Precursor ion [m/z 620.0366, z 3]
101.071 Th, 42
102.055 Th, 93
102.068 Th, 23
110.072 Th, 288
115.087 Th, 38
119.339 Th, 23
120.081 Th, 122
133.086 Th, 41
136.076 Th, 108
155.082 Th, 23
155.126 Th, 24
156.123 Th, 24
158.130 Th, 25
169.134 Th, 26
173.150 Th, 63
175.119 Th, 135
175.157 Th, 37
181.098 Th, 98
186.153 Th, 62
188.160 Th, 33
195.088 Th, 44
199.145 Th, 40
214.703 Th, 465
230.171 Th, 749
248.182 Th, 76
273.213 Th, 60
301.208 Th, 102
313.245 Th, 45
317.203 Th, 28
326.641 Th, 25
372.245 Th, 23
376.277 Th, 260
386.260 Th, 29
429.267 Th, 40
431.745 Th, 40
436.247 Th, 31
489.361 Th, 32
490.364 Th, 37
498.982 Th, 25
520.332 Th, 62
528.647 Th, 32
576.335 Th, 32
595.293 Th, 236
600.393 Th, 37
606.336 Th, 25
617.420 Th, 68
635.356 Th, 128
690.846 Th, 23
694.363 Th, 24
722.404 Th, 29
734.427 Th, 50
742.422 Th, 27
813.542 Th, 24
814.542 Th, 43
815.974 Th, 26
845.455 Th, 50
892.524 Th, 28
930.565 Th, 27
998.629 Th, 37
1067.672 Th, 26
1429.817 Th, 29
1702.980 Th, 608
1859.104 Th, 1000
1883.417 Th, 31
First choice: [TMT6plex]-AAGFERPSPVQLK[TMT6plex] (confidence 0.90)
Modified residues: a TMT 6/10/11-plex tag on the N-terminus and a TMT 6/10/11-plex tag on K13
Molecular formula: C79[13C]8H142N20[15N]2O22
Mass error: +0.1 ppm
Intensity explained: 27%
Bond coverage: 8 of 12
From protein: Probable ATP-dependent RNA helicase DDX20 (DDX20, Q9UHI6)
Observed mass: 1857.088 Da
Order not shown by the fragments: E5-S8, P9-V10
Peak identities:
mz,ion
376.28,y1+
489.36,y2+
617.42,y3+
813.54,y5+
301.21,b1+
372.25,b2+
429.27,b3+
576.34,b4+
600.39,y3-NH3+
273.21,a1+
101.07,imm. Q
102.06,imm. E
120.08,imm. F
230.17,intact tag

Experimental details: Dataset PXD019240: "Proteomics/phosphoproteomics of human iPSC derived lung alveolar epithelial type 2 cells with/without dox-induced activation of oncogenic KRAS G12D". The analysed material came from Homo sapiens. Sample conditions: strain: iPSC line with NKX2-1 GFP and SFTPC tdTomato reporters; material: iPSC-derived alveolar epithelial type 2 cells; genotype: doxycycline-inducible KRAS G12D in AAVS1; extract: whole proteome; tmt mix: doxycycline vs vehicle. The protein sample was treated with trypsin for digestion. MS instrument: Q Exactive HF-X. Peaks come from MaxQuant's processed lists, in which most multiply charged fragments are given as 1+.